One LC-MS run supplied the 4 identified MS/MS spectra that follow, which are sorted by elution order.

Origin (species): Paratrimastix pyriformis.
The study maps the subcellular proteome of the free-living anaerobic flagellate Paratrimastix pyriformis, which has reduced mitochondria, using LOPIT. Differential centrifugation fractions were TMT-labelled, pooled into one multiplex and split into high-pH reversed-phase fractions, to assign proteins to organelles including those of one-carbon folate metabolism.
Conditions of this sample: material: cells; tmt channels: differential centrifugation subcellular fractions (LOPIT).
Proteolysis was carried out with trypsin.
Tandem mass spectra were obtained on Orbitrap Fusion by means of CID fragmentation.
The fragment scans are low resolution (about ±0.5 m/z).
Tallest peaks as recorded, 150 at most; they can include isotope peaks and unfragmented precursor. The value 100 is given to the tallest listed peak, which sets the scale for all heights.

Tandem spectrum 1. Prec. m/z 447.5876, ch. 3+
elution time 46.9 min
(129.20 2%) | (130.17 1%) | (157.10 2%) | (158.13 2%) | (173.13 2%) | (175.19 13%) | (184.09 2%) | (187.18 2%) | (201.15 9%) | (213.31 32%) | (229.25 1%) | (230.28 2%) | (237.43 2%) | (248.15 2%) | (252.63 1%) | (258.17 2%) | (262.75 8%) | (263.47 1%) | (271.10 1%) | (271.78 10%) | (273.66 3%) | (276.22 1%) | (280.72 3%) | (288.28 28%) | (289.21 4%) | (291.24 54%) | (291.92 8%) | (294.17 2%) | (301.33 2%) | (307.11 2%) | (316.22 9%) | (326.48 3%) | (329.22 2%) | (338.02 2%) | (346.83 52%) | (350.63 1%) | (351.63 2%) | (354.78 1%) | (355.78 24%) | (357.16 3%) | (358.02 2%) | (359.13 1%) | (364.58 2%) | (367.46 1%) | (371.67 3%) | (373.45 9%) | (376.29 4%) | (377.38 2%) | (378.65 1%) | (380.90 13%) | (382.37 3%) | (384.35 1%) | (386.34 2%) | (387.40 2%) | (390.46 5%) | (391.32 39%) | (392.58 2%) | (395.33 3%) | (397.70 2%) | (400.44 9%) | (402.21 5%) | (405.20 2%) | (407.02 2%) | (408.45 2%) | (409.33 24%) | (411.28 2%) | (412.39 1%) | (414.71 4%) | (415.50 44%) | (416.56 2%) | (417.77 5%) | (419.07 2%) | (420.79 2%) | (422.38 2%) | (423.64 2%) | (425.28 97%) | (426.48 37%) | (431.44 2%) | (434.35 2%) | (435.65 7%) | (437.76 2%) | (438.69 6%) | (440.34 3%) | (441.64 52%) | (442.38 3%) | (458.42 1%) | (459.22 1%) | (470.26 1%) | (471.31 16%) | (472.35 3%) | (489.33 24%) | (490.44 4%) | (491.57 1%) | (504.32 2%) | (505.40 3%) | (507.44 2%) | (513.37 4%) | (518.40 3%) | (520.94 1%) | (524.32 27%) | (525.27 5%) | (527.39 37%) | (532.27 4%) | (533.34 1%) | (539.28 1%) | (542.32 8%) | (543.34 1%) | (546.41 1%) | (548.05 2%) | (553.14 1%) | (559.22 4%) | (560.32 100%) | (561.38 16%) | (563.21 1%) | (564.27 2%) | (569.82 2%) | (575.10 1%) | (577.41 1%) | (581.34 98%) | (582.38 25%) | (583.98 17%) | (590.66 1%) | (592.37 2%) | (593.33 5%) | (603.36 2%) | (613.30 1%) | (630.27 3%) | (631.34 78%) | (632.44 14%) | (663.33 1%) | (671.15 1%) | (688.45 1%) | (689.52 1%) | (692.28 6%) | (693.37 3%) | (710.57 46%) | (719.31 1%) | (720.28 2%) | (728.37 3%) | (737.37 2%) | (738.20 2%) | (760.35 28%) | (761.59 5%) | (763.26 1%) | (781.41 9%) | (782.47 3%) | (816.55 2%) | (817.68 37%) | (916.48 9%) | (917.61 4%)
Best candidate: (tmt)-ATSAAEGVHIR
Confidence: 99%
Neutral mass: 1339.741 Da
Residues the ladder does not order: A1-T2
Interpreted peaks:
  158.13 y1-17
  175.19 y1
  213.31 y3^2
  262.75 y4^2
  288.28 y2
  291.24 y5^2
  316.22 b5^2
  355.78 y6^2
  380.90 b6^2
  391.32 y7^2
  400.44 b7-18^2
  402.21 b2
  409.33 b7^2
  425.28 y3
  441.64 parent-18^3
  471.31 b3-18
  472.35 b3-18 13C
  489.33 b3
  490.44 b3 13C
  524.32 y4
  525.27 y4 13C
  527.39 b9^2
  542.32 b4-18
  543.34 b4-18 13C
  560.32 b4
  561.38 b4 13C
  581.34 y5
  582.38 y5 13C
  583.98 b10^2
  631.34 b5
  632.44 b5 13C
  760.35 b6
  781.41 y7
  782.47 y7 13C
  916.48 b8
  917.61 b8 13C

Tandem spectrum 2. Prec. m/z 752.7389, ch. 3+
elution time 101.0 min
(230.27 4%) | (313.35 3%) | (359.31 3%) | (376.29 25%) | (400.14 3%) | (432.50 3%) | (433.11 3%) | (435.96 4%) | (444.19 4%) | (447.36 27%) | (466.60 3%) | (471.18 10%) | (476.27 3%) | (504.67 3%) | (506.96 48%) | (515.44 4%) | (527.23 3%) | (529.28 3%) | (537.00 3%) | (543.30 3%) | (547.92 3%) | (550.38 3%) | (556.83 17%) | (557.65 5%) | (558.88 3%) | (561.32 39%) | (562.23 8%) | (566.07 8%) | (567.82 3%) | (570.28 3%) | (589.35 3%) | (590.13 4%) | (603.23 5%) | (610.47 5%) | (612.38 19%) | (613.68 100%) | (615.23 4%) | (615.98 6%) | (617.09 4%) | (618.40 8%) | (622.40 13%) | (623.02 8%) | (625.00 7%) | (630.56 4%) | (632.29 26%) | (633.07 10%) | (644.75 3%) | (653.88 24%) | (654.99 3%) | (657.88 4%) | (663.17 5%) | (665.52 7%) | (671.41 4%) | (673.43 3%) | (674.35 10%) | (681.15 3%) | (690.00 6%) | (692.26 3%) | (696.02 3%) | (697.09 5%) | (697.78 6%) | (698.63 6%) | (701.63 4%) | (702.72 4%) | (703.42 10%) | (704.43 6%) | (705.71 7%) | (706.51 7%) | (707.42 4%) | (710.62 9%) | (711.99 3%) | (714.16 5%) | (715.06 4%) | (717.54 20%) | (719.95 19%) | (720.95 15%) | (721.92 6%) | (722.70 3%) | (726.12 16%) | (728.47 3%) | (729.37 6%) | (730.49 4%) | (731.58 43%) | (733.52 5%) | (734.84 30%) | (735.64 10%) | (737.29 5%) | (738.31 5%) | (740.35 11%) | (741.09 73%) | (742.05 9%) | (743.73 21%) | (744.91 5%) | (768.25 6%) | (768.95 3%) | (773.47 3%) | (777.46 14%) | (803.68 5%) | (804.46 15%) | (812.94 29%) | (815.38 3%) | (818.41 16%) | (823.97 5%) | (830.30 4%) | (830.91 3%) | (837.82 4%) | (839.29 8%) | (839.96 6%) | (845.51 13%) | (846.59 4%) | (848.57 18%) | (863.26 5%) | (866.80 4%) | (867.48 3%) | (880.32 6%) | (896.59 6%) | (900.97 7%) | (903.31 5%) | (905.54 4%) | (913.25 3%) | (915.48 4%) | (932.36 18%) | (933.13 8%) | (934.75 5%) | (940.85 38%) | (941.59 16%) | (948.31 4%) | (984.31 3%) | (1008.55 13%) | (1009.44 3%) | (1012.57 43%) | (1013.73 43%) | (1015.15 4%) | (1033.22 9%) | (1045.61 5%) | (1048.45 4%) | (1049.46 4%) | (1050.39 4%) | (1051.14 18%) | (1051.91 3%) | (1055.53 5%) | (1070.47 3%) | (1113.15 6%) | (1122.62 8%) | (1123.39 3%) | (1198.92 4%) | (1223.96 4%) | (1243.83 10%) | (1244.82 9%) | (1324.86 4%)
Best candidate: (tmt)-GIAFVQYNTTNDAANAK(tmt)
Confidence: 99%
Neutral mass: 2255.195 Da
Residues the ladder does not order: G1-A3
Interpreted peaks:
  376.29 y1
  447.36 y2
  471.18 b3
  561.32 y3
  562.23 y3 13C
  612.38 b9^2
  618.40 b4
  632.29 y4
  653.88 b10-18^2
  703.42 y5
  717.54 b5
  719.95 b11^2
  777.46 b12^2
  812.94 b13^2
  818.41 y6
  845.51 b6
  846.59 b6 13C
  848.57 b14^2
  932.36 y7
  940.85 b16^2
  1008.55 b7
  1009.44 b7 13C
  1122.62 b8

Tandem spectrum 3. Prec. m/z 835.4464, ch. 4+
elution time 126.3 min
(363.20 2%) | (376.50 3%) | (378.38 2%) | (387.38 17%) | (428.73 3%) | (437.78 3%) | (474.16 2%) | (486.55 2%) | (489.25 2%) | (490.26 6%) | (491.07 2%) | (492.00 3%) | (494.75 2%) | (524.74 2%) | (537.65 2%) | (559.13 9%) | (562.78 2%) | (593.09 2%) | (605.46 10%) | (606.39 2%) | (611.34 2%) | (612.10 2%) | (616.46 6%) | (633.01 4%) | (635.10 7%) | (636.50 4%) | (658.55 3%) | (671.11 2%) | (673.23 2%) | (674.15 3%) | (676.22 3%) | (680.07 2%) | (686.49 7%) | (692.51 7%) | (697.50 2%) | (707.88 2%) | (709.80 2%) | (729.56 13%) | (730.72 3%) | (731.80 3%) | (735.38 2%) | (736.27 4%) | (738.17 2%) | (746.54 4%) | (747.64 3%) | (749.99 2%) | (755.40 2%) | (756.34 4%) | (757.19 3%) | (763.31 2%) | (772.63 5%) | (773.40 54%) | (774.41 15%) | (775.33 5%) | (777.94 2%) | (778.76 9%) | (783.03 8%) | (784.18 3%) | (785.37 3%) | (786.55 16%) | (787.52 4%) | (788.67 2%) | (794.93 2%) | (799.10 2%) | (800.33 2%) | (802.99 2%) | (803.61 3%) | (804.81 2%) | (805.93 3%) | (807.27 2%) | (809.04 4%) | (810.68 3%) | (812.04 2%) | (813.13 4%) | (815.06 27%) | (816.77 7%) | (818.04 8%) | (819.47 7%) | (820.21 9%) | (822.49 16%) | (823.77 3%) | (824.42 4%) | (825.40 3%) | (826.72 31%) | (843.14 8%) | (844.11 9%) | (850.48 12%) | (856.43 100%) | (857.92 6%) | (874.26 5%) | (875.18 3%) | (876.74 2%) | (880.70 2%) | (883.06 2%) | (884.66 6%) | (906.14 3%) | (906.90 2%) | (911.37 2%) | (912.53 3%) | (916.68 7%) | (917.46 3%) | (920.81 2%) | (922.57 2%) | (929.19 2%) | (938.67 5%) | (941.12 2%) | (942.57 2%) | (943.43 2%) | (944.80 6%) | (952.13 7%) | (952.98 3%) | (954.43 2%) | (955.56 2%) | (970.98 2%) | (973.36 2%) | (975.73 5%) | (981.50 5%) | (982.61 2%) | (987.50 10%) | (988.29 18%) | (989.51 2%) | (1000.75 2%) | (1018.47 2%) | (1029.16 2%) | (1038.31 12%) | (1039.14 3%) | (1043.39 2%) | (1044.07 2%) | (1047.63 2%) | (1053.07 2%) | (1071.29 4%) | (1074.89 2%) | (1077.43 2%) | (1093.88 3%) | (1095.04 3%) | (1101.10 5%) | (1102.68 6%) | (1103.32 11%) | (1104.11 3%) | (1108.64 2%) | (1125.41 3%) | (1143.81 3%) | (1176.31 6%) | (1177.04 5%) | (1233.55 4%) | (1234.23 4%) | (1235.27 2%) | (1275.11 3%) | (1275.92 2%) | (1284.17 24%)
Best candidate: (tmt)-LFGK(tmt)PDDNLLIM(ox)AATEM(ox)NTPADNK(tmt)
Confidence: 99%
Neutral mass: 3337.756 Da
Residues the ladder does not order: L1-D6, D7-L10, I11-A14, E16-T19, P20-A21, D22-K24
Interpreted peaks:
  387.38 y5^2
  559.13 b6^2
  605.46 y3
  606.39 y3 13C
  773.40 y5
  774.41 y5 13C
  786.55 b10^2
  856.43 y6-18 or b19^3
  987.50 b14^2
  1038.31 b15^2
  1284.17 b19^2

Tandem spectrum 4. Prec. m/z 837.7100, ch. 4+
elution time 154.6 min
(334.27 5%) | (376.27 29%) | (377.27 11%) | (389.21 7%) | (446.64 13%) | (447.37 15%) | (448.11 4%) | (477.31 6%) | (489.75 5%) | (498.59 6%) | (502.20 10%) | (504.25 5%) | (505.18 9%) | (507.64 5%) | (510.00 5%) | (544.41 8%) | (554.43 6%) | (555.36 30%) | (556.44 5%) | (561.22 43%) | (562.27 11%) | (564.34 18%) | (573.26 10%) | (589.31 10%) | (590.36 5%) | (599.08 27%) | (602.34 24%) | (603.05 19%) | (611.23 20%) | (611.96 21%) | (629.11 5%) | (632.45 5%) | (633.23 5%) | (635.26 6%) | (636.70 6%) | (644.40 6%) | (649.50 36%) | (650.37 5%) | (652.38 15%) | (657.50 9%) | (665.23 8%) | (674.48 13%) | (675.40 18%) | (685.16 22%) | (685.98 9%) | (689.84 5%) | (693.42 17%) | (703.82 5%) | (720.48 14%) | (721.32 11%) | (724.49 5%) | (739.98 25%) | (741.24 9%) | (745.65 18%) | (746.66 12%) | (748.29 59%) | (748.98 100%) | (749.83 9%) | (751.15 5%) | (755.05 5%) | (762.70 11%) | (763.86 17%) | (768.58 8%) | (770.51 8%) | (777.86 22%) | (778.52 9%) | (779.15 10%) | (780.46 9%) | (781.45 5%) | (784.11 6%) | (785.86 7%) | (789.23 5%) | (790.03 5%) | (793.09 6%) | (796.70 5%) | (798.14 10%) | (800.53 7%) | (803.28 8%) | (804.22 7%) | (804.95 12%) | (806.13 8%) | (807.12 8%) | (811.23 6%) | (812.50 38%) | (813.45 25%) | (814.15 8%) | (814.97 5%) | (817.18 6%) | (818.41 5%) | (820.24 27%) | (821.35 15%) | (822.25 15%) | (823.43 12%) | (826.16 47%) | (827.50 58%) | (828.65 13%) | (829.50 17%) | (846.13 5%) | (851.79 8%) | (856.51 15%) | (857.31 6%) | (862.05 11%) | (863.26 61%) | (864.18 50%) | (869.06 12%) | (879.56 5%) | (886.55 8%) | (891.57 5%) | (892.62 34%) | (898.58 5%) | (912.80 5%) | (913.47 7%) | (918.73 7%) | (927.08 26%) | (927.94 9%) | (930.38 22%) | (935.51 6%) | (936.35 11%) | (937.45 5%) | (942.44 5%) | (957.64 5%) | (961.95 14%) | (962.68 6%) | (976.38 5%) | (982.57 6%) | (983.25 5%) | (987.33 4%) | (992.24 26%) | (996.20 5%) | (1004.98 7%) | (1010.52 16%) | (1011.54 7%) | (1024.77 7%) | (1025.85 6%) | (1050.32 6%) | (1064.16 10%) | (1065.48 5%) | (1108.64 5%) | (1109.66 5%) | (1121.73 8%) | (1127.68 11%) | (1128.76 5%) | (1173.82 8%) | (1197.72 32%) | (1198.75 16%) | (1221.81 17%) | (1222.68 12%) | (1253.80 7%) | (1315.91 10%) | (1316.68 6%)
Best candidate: (tmt)-M(ox)LVGM(ox)VDTIFADVAQPNQAQIVAINAK(tmt)
Confidence: 90%
Neutral mass: 3346.811 Da
Residues the ladder does not order: M1-V3, G4-V6, D7-T8, F10-V13, P16-Q20, I21-V22
Interpreted peaks:
  376.27 y1
  447.37 y2
  561.22 y3
  562.27 y3 13C
  589.31 b3
  590.36 b3 13C
  674.48 y4
  745.65 y5
  748.29 y12^2
  812.50 y13^2
  827.50 b13^2
  863.26 b14^2
  892.62 b6
  927.08 b15^2
  957.64 y7
  1064.16 y18^2
  1108.64 b8
  1109.66 b8 13C
  1221.81 b9
  1222.68 b9 13C